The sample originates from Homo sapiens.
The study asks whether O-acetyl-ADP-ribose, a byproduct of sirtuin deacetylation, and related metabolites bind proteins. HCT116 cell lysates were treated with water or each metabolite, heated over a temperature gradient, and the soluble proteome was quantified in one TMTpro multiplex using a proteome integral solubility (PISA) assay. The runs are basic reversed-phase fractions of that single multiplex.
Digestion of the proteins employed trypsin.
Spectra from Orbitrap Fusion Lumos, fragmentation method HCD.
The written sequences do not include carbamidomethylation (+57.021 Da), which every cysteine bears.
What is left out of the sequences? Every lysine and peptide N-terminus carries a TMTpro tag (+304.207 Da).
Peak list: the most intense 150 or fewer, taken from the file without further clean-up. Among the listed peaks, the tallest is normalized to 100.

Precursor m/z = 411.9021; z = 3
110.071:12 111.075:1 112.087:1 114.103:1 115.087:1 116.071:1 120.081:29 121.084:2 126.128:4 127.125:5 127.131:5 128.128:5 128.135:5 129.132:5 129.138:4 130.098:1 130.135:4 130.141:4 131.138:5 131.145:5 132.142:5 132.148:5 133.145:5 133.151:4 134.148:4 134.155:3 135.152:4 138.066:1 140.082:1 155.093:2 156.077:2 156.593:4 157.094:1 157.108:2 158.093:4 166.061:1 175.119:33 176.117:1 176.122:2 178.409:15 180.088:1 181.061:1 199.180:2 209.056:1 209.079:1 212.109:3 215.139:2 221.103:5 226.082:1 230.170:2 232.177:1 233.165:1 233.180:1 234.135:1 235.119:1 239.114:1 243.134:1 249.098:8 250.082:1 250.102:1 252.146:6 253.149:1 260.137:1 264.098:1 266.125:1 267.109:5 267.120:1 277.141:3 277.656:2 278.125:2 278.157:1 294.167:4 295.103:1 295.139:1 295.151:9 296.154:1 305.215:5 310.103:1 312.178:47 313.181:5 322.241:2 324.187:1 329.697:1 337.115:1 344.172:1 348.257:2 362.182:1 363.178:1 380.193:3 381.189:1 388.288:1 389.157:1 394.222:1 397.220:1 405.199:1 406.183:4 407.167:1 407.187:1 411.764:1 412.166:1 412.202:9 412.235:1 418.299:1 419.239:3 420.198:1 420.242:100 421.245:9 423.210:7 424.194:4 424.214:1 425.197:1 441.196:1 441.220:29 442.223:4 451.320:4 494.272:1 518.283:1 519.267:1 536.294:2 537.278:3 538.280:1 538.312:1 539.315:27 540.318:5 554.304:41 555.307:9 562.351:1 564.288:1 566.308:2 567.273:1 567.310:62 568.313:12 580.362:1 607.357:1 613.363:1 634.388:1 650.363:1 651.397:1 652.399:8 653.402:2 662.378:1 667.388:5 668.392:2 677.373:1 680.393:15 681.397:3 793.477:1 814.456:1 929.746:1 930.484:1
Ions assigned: 110.071 [imm(H)], 111.075 [imm(H) M+1], 112.087 [imm(R-NH3)], 120.081 [imm(F)], 121.084 [imm(F) M+1], 126.128 [tag reporter], 127.125 [tag reporter], 127.131 [tag reporter], 128.128 [tag reporter], 128.135 [tag reporter], 129.132 [tag reporter], 129.138 [tag reporter], 130.135 [tag reporter], 130.141 [tag reporter], 131.138 [tag reporter], 131.145 [tag reporter], 132.142 [tag reporter], 132.148 [tag reporter], 133.145 [tag reporter], 133.151 [tag reporter], 134.148 [tag reporter], 134.155 [tag reporter], 135.152 [tag reporter], 156.593 [y2²⁺], 157.094 [y2²⁺ M+1], 157.108 [y1-H2O], 158.093 [y1-NH3], 175.119 [y1], 176.122 [y1 M+1], 212.109 [y3-H2O²⁺], 215.139 [int(LE-CO)], 239.114 [int(EH-CO)], 243.134 [int(LE)], 249.098 [int(EH-H2O)], 250.102 [int(EH-H2O) M+1], 267.109 [int(EH)], 277.656 [y4²⁺], 278.157 [y4²⁺ M+1], 294.167 [y2-H2O], 295.151 [y2-NH3], 296.154 [y2-NH3 M+1], 305.215 [intact tag], 312.178 [y2], 313.181 [y2 M+1], 362.182 [int(LEH-H2O)], 380.193 [int(LEH)], 420.242 [b1], 421.245 [b1 M+1], 423.210 [y3-H2O], 424.194 [y3-NH3], 424.214 [y3-H2O M+1], 425.197 [y3-NH3 M+1], 441.220 [y3], 442.223 [y3 M+1], 536.294 [y4-H2O], 537.278 [y4-NH3], 538.280 [y4-NH3 M+1], 539.315 [a2], 540.318 [a2 M+1], 554.304 [y4], 555.307 [y4 M+1], 567.310 [b2], 568.313 [b2 M+1], 650.363 [y5-NH3], 652.399 [a3], 653.402 [a3 M+1], 662.378 [b3-H2O], 667.388 [y5], 668.392 [y5 M+1], 680.393 [b3], 681.397 [b3 M+1], 793.477 [b4], 814.456 [y6]
Candidate: DFLLEHR
How sure: 0.99
Competing matches: none in contention
Modified residues: only the fixed ones
Elemental formula: C50[13C]7H89N13[15N]2O15
Precursor error: +0.5 ppm
Matched intensity: 85%
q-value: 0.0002
Protein: Syntaxin-18 (STX18, Q9P2W9)
Residues: 65-71
Protein's organism: Homo sapiens